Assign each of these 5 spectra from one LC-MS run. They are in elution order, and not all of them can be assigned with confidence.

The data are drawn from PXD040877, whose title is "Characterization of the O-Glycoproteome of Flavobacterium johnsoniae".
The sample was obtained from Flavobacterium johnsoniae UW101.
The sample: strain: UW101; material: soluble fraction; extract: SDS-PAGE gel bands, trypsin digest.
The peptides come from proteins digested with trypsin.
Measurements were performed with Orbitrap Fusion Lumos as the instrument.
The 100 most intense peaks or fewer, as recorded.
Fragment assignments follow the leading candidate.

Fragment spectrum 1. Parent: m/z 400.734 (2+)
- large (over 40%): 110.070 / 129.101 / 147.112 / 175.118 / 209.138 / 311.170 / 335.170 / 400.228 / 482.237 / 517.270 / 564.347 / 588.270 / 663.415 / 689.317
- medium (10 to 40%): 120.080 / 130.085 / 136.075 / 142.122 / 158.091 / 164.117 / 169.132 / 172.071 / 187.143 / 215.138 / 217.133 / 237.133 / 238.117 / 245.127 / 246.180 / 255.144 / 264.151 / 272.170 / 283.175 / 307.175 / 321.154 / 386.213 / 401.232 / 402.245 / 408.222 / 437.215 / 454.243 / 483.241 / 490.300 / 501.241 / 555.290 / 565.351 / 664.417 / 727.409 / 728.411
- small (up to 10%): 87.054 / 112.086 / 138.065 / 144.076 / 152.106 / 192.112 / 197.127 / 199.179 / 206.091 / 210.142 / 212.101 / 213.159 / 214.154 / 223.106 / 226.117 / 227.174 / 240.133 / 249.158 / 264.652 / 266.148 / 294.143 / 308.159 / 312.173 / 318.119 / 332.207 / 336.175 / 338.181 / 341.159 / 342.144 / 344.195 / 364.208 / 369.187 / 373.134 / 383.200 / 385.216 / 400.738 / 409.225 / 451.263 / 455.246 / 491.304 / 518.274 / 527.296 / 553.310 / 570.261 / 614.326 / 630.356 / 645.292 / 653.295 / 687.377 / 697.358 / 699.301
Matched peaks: 87.054 N immonium; 120.080 F immonium; 129.101 y1-H2O; 130.085 y1-NH3; 147.112 y1; 246.180 y2; 283.175 a3; 294.143 b3-NH3; 311.170 b3; 312.173 b3 isotope; 400.738 prec++; 408.222 b4; 409.225 b4 isotope; 490.300 y4; 491.304 y4 isotope; 527.296 a5; 555.290 b5
Match: (+26)-GNIPFVK [0.80] / something else [0.20]
Observed mass: 799.453 Da

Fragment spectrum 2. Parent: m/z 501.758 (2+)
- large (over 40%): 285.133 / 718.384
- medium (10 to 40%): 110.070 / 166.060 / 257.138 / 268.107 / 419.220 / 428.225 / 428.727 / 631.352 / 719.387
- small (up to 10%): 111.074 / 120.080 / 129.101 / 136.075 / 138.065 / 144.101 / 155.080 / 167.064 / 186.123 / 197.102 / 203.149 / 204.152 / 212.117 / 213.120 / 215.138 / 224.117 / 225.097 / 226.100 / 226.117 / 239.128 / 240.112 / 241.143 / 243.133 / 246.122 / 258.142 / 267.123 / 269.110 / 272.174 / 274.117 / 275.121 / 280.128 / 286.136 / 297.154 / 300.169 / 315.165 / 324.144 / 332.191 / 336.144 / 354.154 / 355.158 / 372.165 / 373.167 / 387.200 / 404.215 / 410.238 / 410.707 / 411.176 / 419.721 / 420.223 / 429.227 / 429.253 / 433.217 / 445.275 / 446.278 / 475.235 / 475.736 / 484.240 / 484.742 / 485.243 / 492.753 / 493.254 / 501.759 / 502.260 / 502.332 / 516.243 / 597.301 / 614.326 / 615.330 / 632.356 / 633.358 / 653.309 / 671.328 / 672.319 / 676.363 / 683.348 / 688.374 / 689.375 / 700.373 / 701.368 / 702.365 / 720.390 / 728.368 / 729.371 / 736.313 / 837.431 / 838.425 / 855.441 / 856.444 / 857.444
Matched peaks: 110.070 H immonium; 111.074 H immonium isotope; 120.080 F immonium; 186.123 y1-NH3; 197.102 int. HS-CO; 203.149 y1; 204.152 y1 isotope; 215.138 int. LE-CO; 225.097 int. HS; 226.100 int. HS isotope; 243.133 int. LE; 246.122 int. SW-CO; 257.138 a2; 258.142 a2 isotope; 267.123 b2-H2O; 272.174 int. WL-CO; 274.117 int. SW; 275.121 int. SW isotope; 285.133 b2; 286.136 b2 isotope; 300.169 int. WL; 315.165 y2-NH3; 332.191 y2; 354.154 b3-H2O; 355.158 b3-H2O isotope; 372.165 b3; 373.167 b3 isotope; 387.200 int. SWL; 411.176 int. HSW; 419.220 y6-H2O++; 419.721 y6-H2O++ isotope; 420.223 y6-H2O++ 2nd isotope; 428.225 y6++; 428.727 y6++ isotope; 429.227 y6++ 2nd isotope; 445.275 y3; 446.278 y3 isotope; 492.753 prec-H2O++; 493.254 prec-H2O++ isotope; 501.759 prec++; 502.260 prec++ isotope; 516.243 int. SWLE; 614.326 y4-NH3; 615.330 y4-NH3 isotope; 631.352 y4; 632.356 y4 isotope; 633.358 y4 2nd isotope; 671.328 b5; 700.373 y5-H2O; 718.384 y5; 719.387 y5 isotope; 720.390 y5 2nd isotope; 837.431 y6-H2O; 855.441 y6; 856.444 y6 isotope; 857.444 y6 2nd isotope
Match: FHSWLER(me2) [0.90]
Mods: dimethylation on R7
Monoisotopic mass: 1001.5083 Da
Bonds covered: 6 of 6
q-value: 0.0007
Observed mass: 1001.501 Da

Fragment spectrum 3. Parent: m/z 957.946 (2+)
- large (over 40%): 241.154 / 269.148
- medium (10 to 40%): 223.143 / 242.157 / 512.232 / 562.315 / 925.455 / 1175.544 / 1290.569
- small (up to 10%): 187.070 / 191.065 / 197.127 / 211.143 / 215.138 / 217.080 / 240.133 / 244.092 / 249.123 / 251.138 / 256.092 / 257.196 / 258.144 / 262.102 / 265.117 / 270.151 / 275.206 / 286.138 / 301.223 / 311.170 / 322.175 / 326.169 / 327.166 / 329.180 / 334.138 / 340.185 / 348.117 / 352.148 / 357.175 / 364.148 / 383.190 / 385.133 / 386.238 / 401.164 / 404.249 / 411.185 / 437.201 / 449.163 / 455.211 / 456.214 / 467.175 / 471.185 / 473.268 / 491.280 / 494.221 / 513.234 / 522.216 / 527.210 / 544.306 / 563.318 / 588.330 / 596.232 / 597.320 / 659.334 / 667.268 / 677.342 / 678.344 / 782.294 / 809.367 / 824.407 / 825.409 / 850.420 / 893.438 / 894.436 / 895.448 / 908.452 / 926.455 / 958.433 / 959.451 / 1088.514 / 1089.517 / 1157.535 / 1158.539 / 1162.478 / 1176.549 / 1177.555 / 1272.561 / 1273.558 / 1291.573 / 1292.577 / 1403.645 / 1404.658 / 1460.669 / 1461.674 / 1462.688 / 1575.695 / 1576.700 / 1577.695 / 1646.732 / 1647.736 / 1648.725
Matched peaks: 187.070 int. AD; 217.080 int. SE; 240.133 int. EK-H2O; 241.154 a2; 242.157 a2 isotope; 244.092 int. ADG; 249.123 int. TF; 251.138 b2-H2O; 257.196 y2-H2O; 258.144 int. EK; 265.117 int. YT; 269.148 b2; 270.151 b2 isotope; 275.206 y2; 286.138 int. DGI; 322.175 b3-H2O; 334.138 int. FDA; 340.185 b3; 352.148 int. SYT; 357.175 int. LADG; 364.148 int. TFD; 386.238 y3-H2O; 401.164 int. DGID; 404.249 y3; 437.201 b4-H2O; 455.211 b4; 456.214 b4 isotope; 467.175 int. DSYT; 473.268 y4-H2O; 491.280 y4; 494.221 b5-H2O; 512.232 b5; 513.234 b5 isotope; 527.210 int. YTFD; 544.306 y5-H2O; 562.315 y5; 563.318 y5 isotope; 659.334 y6-H2O; 677.342 y6; 678.344 y6 isotope; 809.367 b8-H2O; 824.407 y7; 825.409 y7 isotope; 925.455 y8; 926.455 y8 isotope; 1088.514 y9; 1089.517 y9 isotope; 1157.535 y10-H2O; 1158.539 y10-H2O isotope; 1175.544 y10; 1176.549 y10 isotope; 1177.555 y10 2nd isotope; 1272.561 y11-H2O; 1273.558 y11-H2O isotope; 1290.569 y11; 1291.573 y11 isotope; 1292.577 y11 2nd isotope; 1403.645 y12; 1404.658 y12 isotope; 1460.669 y13; 1461.674 y13 isotope; 1462.688 y13 2nd isotope; 1575.695 y14; 1576.700 y14 isotope; 1577.695 y14 2nd isotope; 1646.732 y15; 1647.736 y15 isotope
Match: (+26)-ELADGIDSYTFDASEKK [0.80] / something else [0.20]
Observed mass: 1913.877 Da

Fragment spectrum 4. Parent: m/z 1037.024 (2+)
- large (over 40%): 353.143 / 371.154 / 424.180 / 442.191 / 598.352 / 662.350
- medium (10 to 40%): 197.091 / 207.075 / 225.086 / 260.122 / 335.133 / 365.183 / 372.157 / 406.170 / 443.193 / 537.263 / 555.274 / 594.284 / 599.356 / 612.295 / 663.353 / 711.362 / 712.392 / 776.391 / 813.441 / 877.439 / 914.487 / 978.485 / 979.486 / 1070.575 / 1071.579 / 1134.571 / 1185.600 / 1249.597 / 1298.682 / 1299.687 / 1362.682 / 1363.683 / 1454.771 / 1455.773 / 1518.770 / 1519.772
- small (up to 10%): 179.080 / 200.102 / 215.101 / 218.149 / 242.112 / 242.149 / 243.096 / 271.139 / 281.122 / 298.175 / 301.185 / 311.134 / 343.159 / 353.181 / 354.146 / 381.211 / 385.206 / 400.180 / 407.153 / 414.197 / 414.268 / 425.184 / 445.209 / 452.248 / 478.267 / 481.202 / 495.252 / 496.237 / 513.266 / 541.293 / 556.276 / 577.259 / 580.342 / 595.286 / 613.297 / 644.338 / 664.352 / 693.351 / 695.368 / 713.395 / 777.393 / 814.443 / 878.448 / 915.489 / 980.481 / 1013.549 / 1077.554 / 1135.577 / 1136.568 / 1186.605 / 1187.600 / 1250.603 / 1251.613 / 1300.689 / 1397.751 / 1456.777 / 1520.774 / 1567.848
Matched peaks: 200.102 int. AQ; 215.101 a2; 218.149 y2; 225.086 b2-H2O; 242.149 int. ALG; 243.096 b2; 271.139 int. AQA; 298.175 int. PSL; 301.185 y3-CH4SO; 343.159 a3; 353.143 b3-H2O; 354.146 b3-H2O isotope; 365.183 y3; 371.154 b3; 372.157 b3 isotope; 385.206 int. GVLD; 400.180 int. TNPS; 414.197 a4; 414.268 y4-CH4SO; 424.180 b4-H2O; 425.184 b4-H2O isotope; 442.191 b4; 443.193 b4 isotope; 445.209 int. PSLM(ox); 478.267 y4; 537.263 b5-H2O; 555.274 b5; 556.276 b5 isotope; 594.284 b6-H2O; 595.286 b6-H2O isotope; 598.352 y6-CH4SO; 599.356 y6-CH4SO isotope; 612.295 b6; 613.297 b6 isotope; 644.338 y6-H2O; 662.350 y6; 663.353 y6 isotope; 664.352 y6 2nd isotope; 693.351 b7-H2O; 711.362 b7; 712.392 y7-CH4SO; 713.395 y7-CH4SO isotope; 776.391 y7; 777.393 y7 isotope; 813.441 y8-CH4SO; 814.443 y8-CH4SO isotope; 877.439 y8; 878.448 y8 isotope; 914.487 y9-CH4SO; 915.489 y9-CH4SO isotope; 978.485 y9; 979.486 y9 isotope; 980.481 y9 2nd isotope; 1070.575 y11-CH4SO; 1071.579 y11-CH4SO isotope; 1077.554 y10; 1134.571 y11; 1135.577 y11 isotope; 1185.600 y12-CH4SO; 1186.605 y12-CH4SO isotope; 1187.600 y12-CH4SO 2nd isotope; 1249.597 y12; 1250.603 y12 isotope; 1251.613 y12 2nd isotope; 1298.682 y13-CH4SO; 1299.687 y13-CH4SO isotope; 1300.689 y13-CH4SO 2nd isotope; 1362.682 y13; 1363.683 y13 isotope; 1397.751 y14-CH4SO; 1454.771 y15-CH4SO; 1455.773 y15-CH4SO isotope; 1456.777 y15-CH4SO 2nd isotope; 1518.770 y15; 1519.772 y15 isotope; 1520.774 y15 2nd isotope; 1567.848 y16-CH4SO
Match: (ac)-EAQALGVLDGVTTNPSLM(ox)AK [0.90]
Mods: acetylation on the N-terminus and oxidation on M18
Monoisotopic mass: 2072.0460 Da
Bonds covered: 16 of 19
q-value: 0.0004
Observed mass: 2072.033 Da

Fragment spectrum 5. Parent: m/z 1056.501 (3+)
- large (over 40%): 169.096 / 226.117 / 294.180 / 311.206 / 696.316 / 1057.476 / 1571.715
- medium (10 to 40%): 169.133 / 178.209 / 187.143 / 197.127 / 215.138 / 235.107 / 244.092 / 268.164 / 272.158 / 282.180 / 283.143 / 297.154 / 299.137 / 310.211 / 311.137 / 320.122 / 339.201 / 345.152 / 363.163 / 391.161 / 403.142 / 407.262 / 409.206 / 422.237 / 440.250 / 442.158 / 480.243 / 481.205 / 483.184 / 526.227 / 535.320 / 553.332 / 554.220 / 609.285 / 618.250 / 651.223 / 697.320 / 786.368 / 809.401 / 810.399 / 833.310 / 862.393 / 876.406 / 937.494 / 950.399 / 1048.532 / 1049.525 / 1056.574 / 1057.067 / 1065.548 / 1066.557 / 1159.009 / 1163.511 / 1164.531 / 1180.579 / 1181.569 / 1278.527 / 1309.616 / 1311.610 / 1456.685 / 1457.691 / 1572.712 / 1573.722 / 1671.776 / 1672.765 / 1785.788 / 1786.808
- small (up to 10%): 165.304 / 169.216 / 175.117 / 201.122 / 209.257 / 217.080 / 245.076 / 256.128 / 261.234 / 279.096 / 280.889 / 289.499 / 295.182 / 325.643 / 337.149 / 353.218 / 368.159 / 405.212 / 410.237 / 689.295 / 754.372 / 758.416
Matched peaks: 169.096 int. PA; 187.143 a2; 197.127 b2-H2O; 201.122 int. IS; 215.138 b2; 217.080 int. SE; 226.117 int. GPA; 244.092 int. DQ; 245.076 int. ED; 268.164 int. LGP; 272.158 int. TLG; 279.096 int. YD; 282.180 int. PAI; 283.143 int. FY-CO; 294.180 y2; 295.182 y2 isotope; 310.211 b3-H2O; 311.137 int. FY; 320.122 int. N(deam)GF; 339.201 int. LGPA; 353.218 int. PAIA; 368.159 int. GFY; 391.161 int. AN(deam)GF; 403.142 int. SEAD; 409.206 y3; 442.158 int. YYD; 480.243 y4; 483.184 int. N(deam)GFY; 535.320 b6-H2O; 553.332 b6; 609.285 y5; 696.316 y6; 697.320 y6 isotope; 786.368 y13++; 809.401 y7; 810.399 y7 isotope; 937.494 y8; 1048.532 y9-NH3; 1065.548 y9; 1066.557 y9 isotope; 1180.579 y10; 1309.616 y11; 1456.685 y12; 1457.691 y12 isotope; 1571.715 y13; 1572.712 y13 isotope; 1573.722 y13 2nd isotope
Match: LTLGPAIAN(deam)GFYYDVDFEDQKISEADFK [0.90]
Mods: deamidation on N9
Monoisotopic mass: 3166.5023 Da
Bonds covered: 14 of 27
Observed mass: 3166.481 Da